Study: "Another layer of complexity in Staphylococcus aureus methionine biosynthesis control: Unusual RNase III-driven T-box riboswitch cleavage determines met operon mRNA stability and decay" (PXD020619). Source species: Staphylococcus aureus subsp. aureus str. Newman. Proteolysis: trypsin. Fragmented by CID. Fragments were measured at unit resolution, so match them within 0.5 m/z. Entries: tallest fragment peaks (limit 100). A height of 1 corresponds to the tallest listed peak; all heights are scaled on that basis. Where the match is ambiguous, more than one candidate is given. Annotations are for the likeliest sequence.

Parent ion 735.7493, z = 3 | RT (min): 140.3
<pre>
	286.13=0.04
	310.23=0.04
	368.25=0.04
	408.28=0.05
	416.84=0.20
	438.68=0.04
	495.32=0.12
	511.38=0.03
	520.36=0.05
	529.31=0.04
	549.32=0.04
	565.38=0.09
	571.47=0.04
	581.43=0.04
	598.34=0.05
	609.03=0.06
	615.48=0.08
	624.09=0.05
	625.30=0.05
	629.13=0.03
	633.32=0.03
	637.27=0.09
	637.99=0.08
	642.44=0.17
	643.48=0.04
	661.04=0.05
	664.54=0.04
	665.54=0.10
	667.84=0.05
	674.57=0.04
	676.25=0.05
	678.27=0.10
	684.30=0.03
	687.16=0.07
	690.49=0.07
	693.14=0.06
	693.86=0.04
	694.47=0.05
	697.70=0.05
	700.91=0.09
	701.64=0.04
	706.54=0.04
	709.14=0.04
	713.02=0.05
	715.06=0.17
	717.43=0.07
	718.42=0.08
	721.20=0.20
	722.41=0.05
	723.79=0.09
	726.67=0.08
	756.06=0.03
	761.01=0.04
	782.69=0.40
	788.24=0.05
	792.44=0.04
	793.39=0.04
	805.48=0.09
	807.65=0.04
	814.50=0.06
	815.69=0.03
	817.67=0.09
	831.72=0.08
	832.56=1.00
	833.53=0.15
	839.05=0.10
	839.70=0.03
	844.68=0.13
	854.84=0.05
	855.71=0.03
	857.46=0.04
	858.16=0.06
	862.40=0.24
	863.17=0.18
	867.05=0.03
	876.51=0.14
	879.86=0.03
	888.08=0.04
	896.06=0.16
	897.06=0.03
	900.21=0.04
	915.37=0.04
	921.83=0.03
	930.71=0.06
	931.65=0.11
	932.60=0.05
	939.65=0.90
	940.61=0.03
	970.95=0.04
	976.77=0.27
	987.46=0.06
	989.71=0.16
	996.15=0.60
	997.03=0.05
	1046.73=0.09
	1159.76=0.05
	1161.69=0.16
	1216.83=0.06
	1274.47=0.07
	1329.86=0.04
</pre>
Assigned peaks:
565.38  y5+
832.56  y8+
416.84  y8++
931.65  y9+
1159.76  y11+
1216.83  y12+
609.03  y12++
1329.86  y13+
665.54  y13++
700.91  y14++
782.69  y15++
839.05  y16++
896.06  y17++
939.65  y18++
996.15  y19++
529.31  b5+
642.44  b6+
805.48  b7+
876.51  b8+
989.71  b9+
495.32  b9++
1046.73  b10+
1161.69  b11+
637.99  b12++
718.42  y7-NH3+
310.23  b3-H2O+
643.48  b6+ iso1
833.53  y8+ iso1
932.60  y9+ iso1
What it could be:
1) [+26.0157]-TSISNIYAIGDIVPGLPLAHK, probability 85%
Precursor error: +2.5 ppm
Bonds covered: 13 of 20
Order not shown by the fragments: T1-S2, P14-L16, P17-K21